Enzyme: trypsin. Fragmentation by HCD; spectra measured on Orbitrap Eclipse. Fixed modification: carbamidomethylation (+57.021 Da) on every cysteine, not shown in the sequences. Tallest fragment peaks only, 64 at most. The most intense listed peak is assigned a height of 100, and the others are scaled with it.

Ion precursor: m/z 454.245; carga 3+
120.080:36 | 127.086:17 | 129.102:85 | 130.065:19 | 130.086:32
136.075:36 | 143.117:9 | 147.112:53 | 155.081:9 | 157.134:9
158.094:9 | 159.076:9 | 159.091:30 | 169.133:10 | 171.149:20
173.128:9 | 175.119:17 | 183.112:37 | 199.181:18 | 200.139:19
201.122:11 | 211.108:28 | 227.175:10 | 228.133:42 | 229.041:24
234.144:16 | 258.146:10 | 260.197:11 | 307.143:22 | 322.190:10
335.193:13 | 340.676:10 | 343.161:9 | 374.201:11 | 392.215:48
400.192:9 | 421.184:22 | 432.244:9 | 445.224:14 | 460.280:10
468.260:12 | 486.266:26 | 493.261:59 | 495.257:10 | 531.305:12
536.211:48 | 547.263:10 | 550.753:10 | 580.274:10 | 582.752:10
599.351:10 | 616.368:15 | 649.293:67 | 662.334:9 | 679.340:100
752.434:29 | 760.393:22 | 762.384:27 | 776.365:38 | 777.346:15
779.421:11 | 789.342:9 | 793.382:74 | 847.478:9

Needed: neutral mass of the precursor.
The value is 1359.713 Da, the product of (m/z − 1.00728) and 3.

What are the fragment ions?
147.112 y1, 307.143 y2, 421.184 y3, 536.211 y4, 649.293 y5, 762.384 y6, 486.266 b5, 599.351 b6, 129.102 y1-H2O, 130.086 y1-NH3, 468.260 b5-H2O, 343.161 internal IDN

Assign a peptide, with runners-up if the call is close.
GKVNSIIIDNCK
Conf.: confident, 99%
Likely co-fragmented peptide: LNWTGTSK (2+, m/z 453.74): 228.133 b2, 234.144 y2, 335.193 y3, 392.215 y4, 493.261 y5, 679.340 y6, 793.382 y7